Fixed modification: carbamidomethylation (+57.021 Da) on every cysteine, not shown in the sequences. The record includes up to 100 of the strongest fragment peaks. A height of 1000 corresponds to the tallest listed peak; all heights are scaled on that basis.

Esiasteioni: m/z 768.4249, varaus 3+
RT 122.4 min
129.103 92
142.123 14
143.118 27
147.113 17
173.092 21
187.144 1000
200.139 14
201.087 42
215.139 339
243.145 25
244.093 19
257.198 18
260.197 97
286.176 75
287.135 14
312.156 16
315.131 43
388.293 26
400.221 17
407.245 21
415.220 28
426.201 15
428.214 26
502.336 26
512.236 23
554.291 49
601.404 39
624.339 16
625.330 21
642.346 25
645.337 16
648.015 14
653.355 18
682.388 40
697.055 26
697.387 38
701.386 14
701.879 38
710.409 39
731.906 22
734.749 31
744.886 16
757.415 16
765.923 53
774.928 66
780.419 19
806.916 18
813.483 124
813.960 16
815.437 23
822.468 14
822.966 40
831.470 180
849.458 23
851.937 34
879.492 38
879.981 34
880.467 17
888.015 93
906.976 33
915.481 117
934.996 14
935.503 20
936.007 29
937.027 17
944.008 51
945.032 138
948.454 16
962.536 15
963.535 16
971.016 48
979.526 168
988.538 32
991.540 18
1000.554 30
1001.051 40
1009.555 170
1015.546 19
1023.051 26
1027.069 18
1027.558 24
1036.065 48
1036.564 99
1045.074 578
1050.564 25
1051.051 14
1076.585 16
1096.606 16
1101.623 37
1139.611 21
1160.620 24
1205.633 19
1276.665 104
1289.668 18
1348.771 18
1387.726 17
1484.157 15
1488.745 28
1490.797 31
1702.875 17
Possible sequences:
1. TLAENLLEALREHPDVNKKI | very strong
Formula: C101H171N29O32; Monoisotopic mass: 2302.2645 Da; Precursor error: -5.0 ppm; Intensity explained: 72%; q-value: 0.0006; Observed mass: 2302.253 Da; Specificity: one end was not made by the enzyme
Assigned peaks: y(2) at 260.20, y(3) at 388.29, y(4) at 502.34, y(5) at 601.40, y(7) at 813.48, y(7)++ at 407.25, y(11) at 1348.77, y(12)++ at 710.41, y(13)++ at 774.93, y(14)++ at 831.47, y(15)++ at 888.02, y(16)++ at 945.03, y(17)++ at 1009.56, y(18)++ at 1045.07, y(18)+++ at 697.06, y(19)++ at 1101.62, y(19)+++ at 734.75, b(2) at 215.14, b(3) at 286.18, b(4) at 415.22, b(6) at 642.35, b(13) at 1490.80, b(15) at 1702.88, b(15)++ at 851.94, y(13)-H2O++ at 765.92, y(14)-H2O++ at 822.47, y(15)-NH3++ at 879.49, y(17)-H2O++ at 1000.55, y(17)-NH3++ at 1001.05, y(18)-H2O++ at 1036.07, y(18)-NH3++ at 1036.56, b(5)-NH3 at 512.24, b(6)-H2O at 624.34, a(2) at 187.14, int. AE-CO at 173.09, int. AE at 201.09, int. NK at 243.15, int. EN at 244.09, int. KK at 257.20, int. PDV at 312.16, int. AEN at 315.13, int. PDVN at 426.20, int. LAEN at 428.21, int. PDVNK at 554.29, int. PDVNKK at 682.39, y(18)+++ isotope at 697.39

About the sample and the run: Digested with Asp-N. MS2 spectra: HCD, acquired on Orbitrap Exploris 480.